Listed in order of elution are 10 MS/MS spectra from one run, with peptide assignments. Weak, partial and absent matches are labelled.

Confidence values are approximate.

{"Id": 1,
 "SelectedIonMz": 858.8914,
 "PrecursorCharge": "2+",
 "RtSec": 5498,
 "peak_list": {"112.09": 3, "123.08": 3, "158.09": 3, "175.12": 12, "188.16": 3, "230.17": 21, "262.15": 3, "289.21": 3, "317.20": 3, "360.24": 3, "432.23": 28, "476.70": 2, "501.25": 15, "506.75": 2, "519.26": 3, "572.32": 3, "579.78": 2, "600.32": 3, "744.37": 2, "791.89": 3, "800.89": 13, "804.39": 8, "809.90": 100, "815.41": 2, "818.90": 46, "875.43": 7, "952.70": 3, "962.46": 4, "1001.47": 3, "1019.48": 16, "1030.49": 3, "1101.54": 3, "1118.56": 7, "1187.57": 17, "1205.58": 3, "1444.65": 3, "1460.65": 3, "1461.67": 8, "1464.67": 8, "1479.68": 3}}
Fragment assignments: y1 +R (175.12), y2 +S (262.15), y9 (804.39), y10 +A (875.43), y11 +S (962.46), y12 +G (1019.48), y13 +V (1118.56), b1 +(tmt)-S (317.20), b2 +D (432.23), y1-NH3 (158.09), y12-H2O (1001.47), y14-H3PO4 (1187.57), b3-H3PO4 (501.25), b4-H3PO4 (600.32), b6-H3PO4 (744.37), b7-H3PO4 (815.41), b10-H3PO4 (1030.49), b11-H3PO4 (1101.54), a1 (289.21), parent-H3PO4²⁺ (809.90), imm R-NH3 (112.09), intact tag (230.17)
Best match: (tmt)-SDS(ph)VGSAGSAAGAQSR
Conf.: almost certain, 99%
Calculated mass: 1715.7679 Da | Backbone bonds with an ion: 9 of 15 | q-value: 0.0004

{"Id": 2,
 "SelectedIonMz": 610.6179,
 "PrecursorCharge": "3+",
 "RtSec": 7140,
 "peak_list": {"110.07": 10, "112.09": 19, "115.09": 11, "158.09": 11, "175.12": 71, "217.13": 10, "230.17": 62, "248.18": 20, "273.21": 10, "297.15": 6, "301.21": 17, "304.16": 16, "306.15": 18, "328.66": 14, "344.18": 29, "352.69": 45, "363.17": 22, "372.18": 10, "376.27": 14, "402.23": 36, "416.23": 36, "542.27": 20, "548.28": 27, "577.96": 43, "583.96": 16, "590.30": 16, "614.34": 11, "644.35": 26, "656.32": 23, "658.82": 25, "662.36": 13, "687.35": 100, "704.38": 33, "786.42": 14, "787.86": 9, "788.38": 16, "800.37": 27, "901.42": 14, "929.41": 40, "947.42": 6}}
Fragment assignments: y1 +R (175.12), y2 +E (304.16), y5 +PFR (704.38), y5²⁺ (352.69), y6²⁺ +V (402.23), b1 +(tmt)-A (301.21), b2 +D (416.23), y1-NH3 (158.09), y4-NH3 (590.30), y5-NH3 (687.35), y5-NH3²⁺ (344.18), y6-NH3 (786.42), y12-H3PO4²⁺ (658.82), b4-H3PO4 (542.27), b5-H3PO4 (656.32), b7-H3PO4 (800.37), b8-H3PO4 (929.41), a1 (273.21), parent-H3PO4³⁺ (577.96), imm R-NH3 (112.09), intact tag (230.17)
Best match: (tmt)-ADGS(ph)NSGEVPFRER
Conf.: highly likely, 85%
Alternative assignments: (tmt)-ADGSNS(ph)GEVPFRER - less likely, 15%
Calculated mass: 1828.8308 Da | Backbone bonds with an ion: 6 of 13

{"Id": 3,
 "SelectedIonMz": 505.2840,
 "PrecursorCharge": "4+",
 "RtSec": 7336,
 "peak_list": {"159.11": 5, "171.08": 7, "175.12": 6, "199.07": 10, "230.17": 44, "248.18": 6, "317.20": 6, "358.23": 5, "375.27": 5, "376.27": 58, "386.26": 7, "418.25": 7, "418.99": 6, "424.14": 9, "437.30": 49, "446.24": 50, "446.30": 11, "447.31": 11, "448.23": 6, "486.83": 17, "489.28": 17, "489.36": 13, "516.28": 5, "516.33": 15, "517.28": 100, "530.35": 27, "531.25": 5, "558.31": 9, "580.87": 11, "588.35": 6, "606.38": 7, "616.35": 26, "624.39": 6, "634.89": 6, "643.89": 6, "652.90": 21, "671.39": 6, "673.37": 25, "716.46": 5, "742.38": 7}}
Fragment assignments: y1 +K(tmt) (376.27), y2 +A (447.31), b1 +(tmt)-S (317.20), b2 +E (446.24), b3 +A (517.28), b4 +V (616.35), b5 +G (673.37), y3-H3PO4 (516.33), y4-H3PO4²⁺ (437.30), y5-H3PO4²⁺ (486.83), y6-H3PO4²⁺ (530.35), y7-H3PO4²⁺ (580.87), y8-H3PO4²⁺ (624.39), y9-H3PO4²⁺ (652.90), a2 (418.25), a3 (489.28), a4 (588.35), intact tag (230.17)
Best match: (tmt)-SEAVGSTSVK(tmt)S(ph)AK(tmt)
Conf.: almost certain, 98%
Calculated mass: 2017.1065 Da | Backbone bonds with an ion: 7 of 12

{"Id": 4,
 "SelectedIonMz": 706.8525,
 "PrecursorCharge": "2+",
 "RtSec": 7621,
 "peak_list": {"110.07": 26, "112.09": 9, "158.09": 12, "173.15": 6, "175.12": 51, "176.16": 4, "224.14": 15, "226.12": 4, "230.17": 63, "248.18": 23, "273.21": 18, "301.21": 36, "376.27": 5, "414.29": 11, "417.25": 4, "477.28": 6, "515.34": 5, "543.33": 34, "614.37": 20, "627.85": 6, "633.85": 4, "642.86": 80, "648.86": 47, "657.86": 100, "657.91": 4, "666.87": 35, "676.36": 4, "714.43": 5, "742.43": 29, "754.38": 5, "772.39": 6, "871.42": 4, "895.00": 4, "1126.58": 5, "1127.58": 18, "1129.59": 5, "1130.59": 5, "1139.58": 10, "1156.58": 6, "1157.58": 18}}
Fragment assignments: y1 +R (175.12), y3 +LE (417.25), b1 +(tmt)-A (301.21), b2 +L (414.29), b3 +E (543.33), b4 +A (614.37), b5 +Q (742.43), y1-NH3 (158.09), y7-H3PO4 (772.39), a1 (273.21), a3 (515.34), a5 (714.43), parent-H3PO4²⁺ (657.86), imm R-NH3 (112.09), intact tag (230.17)
Best match: (tmt)-ALEAQSS(ph)LER
Conf.: more likely than not, 65%
Alternative assignments: (tmt)-ALEAQS(ph)SLER - less likely, 35%

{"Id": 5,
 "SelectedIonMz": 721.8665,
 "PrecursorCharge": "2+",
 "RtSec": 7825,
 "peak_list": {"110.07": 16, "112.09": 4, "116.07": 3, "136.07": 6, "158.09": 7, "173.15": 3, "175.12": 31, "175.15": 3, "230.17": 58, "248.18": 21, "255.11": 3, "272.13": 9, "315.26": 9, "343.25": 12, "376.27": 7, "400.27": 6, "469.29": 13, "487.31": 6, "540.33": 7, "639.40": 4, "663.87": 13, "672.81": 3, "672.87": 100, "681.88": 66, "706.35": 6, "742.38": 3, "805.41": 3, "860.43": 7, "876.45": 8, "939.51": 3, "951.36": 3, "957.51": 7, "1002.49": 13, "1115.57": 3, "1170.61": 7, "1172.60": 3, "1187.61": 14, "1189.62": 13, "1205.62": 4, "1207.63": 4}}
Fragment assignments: y1 +R (175.12), y7 (706.35), y8 +V (805.41), y9 +A (876.45), b1 +(tmt)-L (343.25), b2 +G (400.27), y1-NH3 (158.09), y2-NH3 (272.13), y11-H3PO4 (1002.49), b3-H3PO4 (469.29), b4-H3PO4 (540.33), b5-H3PO4 (639.40), b9-H3PO4 (957.51), a1 (315.26), parent-H3PO4²⁺ (672.87), imm R-NH3 (112.09), intact tag (230.17)
Best match: (tmt)-LGS(ph)AVGSSSVNR
Conf.: almost certain, 99%
Calculated mass: 1441.7129 Da | Backbone bonds with an ion: 6 of 11

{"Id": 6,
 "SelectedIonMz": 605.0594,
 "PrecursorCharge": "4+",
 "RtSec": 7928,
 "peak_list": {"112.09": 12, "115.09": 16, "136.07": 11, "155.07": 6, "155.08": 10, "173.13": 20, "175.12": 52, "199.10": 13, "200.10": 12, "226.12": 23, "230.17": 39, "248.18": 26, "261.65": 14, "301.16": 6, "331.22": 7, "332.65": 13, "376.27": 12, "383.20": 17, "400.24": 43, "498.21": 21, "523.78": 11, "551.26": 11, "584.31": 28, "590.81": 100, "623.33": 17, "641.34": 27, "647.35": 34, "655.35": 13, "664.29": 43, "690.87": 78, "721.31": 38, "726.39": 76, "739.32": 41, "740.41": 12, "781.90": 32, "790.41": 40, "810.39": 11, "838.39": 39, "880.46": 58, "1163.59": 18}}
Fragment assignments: y1 +R (175.12), y5 (584.31), y6 +A (655.35), y8 +PQ (880.46), y11²⁺ +GSR (590.81), y12²⁺ +I (647.35), y13²⁺ +S (690.87), y14²⁺ +A (726.39), y15²⁺ +Q (790.41), b1 +(tmt)-T (331.22), b2 +S(ph) (498.21), b5 +PSG (739.32), b6 +V (838.39), y3-NH3 (383.20), y11-NH3 (1163.59), y15-NH3²⁺ (781.90), b4-H2O (664.29), b5-H3PO4 (641.34), b5-H2O (721.31), b6-H3PO4 (740.41), a6 (810.39), int(QA) (200.10), int(PQ) (226.12), int(GSR) (301.16), imm R-NH3 (112.09), intact tag (230.17)
Best match: (tmt)-TS(ph)PSGVQASIGSRPQAPSPQR
Conf.: almost certain, 98%
Calculated mass: 2416.2063 Da | Backbone bonds with an ion: 12 of 20

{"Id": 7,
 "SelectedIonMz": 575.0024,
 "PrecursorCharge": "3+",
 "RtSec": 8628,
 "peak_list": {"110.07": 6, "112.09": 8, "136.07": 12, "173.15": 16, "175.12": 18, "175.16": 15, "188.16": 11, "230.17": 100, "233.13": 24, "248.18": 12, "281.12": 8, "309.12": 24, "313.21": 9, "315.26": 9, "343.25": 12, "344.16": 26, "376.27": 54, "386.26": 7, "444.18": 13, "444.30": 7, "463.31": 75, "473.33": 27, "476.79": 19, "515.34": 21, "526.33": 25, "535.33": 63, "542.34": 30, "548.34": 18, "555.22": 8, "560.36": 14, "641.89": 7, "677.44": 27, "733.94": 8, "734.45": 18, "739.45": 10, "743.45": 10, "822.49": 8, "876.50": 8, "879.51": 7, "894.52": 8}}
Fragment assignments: y1 +K(tmt) (376.27), y2 +P (473.33), y3 +S (560.36), b1 +(tmt)-L (343.25), b2 +T (444.30), b3 +A (515.34), y10-H3PO4²⁺ (641.89), b7-H3PO4²⁺ (476.79), a1 (315.26), parent-H3PO4³⁺ (542.34), imm R-NH3 (112.09), intact tag (230.17)
Best match: (tmt)-LTAPTRT(ph)ISPK(tmt)
Conf.: more likely than not, 70%
Alternative assignments: (tmt)-LTAPT(ph)RTISPK(tmt) - less likely, 30%

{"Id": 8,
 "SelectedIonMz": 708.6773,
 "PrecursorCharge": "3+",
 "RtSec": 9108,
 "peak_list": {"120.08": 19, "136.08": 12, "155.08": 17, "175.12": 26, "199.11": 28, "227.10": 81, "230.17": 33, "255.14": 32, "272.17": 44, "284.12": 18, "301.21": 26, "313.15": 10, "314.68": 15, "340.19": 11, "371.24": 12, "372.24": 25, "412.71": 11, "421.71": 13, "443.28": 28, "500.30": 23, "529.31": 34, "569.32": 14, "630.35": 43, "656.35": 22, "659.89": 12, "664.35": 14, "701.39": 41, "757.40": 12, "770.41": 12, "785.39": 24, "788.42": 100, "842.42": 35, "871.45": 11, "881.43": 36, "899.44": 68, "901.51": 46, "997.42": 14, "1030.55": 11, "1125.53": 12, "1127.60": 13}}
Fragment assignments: y1 +R (175.12), y2 +P (272.17), y3 +V (371.24), y5 +GT (529.31), y6 +T (630.35), y7 +A (701.39), y8 +S (788.42), y9 +L (901.51), y10 +E (1030.55), y11 +P (1127.60), b1 +(tmt)-A (301.21), b2 +A (372.24), b3 +A (443.28), b4 +G (500.30), b9 (997.42), y2-NH3 (255.14), y8-H2O (770.41), b5-H3PO4 (569.32), b6-H3PO4 (656.35), b7-H3PO4 (785.39), b8-H3PO4 (842.42), b9-H3PO4 (899.44), b11-H3PO4 (1125.53), int(GP) (155.08), int(PE-CO) (199.11), int(PE) (227.10), int(GPE) (284.12), int(PEL) (340.19), intact tag (230.17)
Best match: (tmt)-AAAGS(ph)SEGGPELSATGTVPR
Conf.: more likely than not, 70%
Alternative assignments: (tmt)-AAAGSS(ph)EGGPELSATGTVPR - less likely, 25%

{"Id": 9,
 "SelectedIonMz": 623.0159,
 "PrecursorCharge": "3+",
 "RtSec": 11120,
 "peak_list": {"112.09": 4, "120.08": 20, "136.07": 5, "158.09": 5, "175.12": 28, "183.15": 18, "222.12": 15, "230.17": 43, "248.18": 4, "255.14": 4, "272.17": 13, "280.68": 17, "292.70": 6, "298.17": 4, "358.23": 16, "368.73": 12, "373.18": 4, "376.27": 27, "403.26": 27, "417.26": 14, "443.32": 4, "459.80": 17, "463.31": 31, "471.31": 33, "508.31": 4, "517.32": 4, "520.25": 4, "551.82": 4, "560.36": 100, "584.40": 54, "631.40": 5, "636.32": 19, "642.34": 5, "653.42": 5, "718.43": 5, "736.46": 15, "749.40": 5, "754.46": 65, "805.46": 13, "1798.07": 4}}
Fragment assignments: y1 +K(tmt) (376.27), y2 +S (463.31), y3 +P (560.36), y3²⁺ (280.68), y4 +A (631.40), y5 +S (718.43), y6 +S (805.46), b1 +(tmt)-Q (358.23), b2 +I (471.31), b3 +L (584.40), y3-NH3²⁺ (272.17), b4-H2O (653.42), b5-H3PO4 (754.46), a2 (443.32), int(PLS) (298.17), intact tag (230.17)
Best match: (tmt)-QILST(ph)PLSSAPSK(tmt)
Conf.: more likely than not, 65%
Alternative assignments: (tmt)-QILS(ph)TPLSSAPSK(tmt) - less likely, 35%

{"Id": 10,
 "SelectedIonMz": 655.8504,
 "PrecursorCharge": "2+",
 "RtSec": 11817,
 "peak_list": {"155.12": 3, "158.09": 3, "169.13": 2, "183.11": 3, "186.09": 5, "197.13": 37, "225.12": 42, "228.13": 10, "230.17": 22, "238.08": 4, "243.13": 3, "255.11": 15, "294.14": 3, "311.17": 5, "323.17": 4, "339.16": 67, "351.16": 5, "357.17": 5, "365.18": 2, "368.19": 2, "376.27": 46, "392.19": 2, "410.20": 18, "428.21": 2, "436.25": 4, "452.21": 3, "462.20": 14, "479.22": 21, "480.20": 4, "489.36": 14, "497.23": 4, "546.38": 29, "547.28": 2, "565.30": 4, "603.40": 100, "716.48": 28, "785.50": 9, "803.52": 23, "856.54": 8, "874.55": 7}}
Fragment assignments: y1 +K(tmt) (376.27), y2 +L (489.36), y3 +G (546.38), y4 +G (603.40), y5 +L (716.48), y6 +S (803.52), y7 +A (874.55), y6-H2O (785.50), y7-H2O (856.54), b2-H3PO4 (225.12), b3-H3PO4 (339.16), b4-H3PO4 (410.20), b5-H3PO4 (497.23), int(NA-CO) (158.09), int(NA) (186.09), int(LN) (228.13), intact tag (230.17)
Best match: (ac)-S(ph)LNASLGGLK(tmt)
Conf.: highly likely, 90%
Alternative assignments: (ac)-SLNAS(ph)LGGLK(tmt) - less likely, 10%
Calculated mass: 1309.6846 Da | Backbone bonds with an ion: 7 of 9 | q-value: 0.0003

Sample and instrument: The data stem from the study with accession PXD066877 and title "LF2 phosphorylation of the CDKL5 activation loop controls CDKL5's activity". Biological source: Chlamydomonas reinhardtii. Conditions of this sample: method: TMT 6-plex, Q Exactive Plus. The protein sample was treated with trypsin for digestion. Precursors were fragmented using HCD.